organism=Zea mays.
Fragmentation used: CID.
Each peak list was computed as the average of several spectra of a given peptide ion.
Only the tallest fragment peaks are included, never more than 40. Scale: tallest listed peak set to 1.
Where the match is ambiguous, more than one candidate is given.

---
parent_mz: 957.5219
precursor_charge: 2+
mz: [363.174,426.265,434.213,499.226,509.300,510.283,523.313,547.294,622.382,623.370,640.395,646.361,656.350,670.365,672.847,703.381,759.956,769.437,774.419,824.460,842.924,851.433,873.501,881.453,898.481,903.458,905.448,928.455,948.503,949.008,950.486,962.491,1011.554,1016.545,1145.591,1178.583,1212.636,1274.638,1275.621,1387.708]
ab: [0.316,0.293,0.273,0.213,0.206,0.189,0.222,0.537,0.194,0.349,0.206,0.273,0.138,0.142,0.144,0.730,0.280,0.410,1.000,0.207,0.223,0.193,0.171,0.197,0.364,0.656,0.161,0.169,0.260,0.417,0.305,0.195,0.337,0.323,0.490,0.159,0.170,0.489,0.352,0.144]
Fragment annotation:
- y3+, 363.174
- y4+, 434.213
- y5+, 547.294
- y6+, 646.361
- y7+, 703.381
- y8+, 774.419
- y9+, 903.458
- y10+, 1016.545
- y11+, 1145.591
- y12+, 1274.638
- y13+, 1387.708
- y16++, 851.433
- b4+, 426.265
- b6+, 640.395
- b7+, 769.437
- b8+, 898.481
- b9+, 1011.554
- y16-NH3++, 842.924
- b5-H2O+, 509.300
- b5-NH3+, 510.283
- b6-H2O+, 622.382
- b6-NH3+, 623.370
- b8-NH3+, 881.453
- prec-H2O++, 948.503
- prec-NH3++, 949.008
- y12+ isotope, 1275.621
Shortlist:
1. VLVNTLEELEAGVLAGMR 0.99
PTMs: none
Chemical formula: C83H144N22O27S
Theoretical neutral mass: 1913.0292 Da
Matched intensity: 78%
Backbone bonds with an ion: 13 of 17
Residues the ladder does not order: V1-L2, V3-N4, G16-R18